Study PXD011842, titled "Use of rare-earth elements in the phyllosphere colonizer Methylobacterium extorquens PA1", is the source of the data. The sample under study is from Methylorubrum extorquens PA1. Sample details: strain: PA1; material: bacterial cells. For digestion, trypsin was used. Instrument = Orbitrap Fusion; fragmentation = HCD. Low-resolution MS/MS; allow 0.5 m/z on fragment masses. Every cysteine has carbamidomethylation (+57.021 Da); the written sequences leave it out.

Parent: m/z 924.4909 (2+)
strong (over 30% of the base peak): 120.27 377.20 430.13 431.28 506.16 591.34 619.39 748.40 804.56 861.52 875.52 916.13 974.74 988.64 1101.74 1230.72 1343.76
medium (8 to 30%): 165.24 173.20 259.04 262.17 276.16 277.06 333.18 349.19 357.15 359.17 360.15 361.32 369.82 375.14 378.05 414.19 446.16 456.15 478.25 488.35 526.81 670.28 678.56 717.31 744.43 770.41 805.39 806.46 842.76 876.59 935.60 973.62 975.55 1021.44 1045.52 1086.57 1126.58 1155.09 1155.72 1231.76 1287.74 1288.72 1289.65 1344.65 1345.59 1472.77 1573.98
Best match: FQTAISDLEVQQIEVK
Probability: 90%
Calculated monoisotopic mass: 1846.9676 Da | Precursor mass error: -0.2 ppm | Explained intensity: 17% | Cleavages seen: 6 of 15 | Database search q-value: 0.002 | Species: Methylorubrum extorquens | Observed mass: 1846.967 Da | Residues the ladder does not order: F1-Q2, A4-I5, S6-V10, E14-K16
Assignments: y3 375.14, y4 488.35, y6 744.43, y11 1287.74, b2 276.16, b3 377.20, y3-H2O 357.15, b2-NH3 259.04, b3-H2O 359.17, b4-H2O 430.13, b10-H2O 1086.57, a3 349.19, b3 13C 378.05, y11 13C 1288.72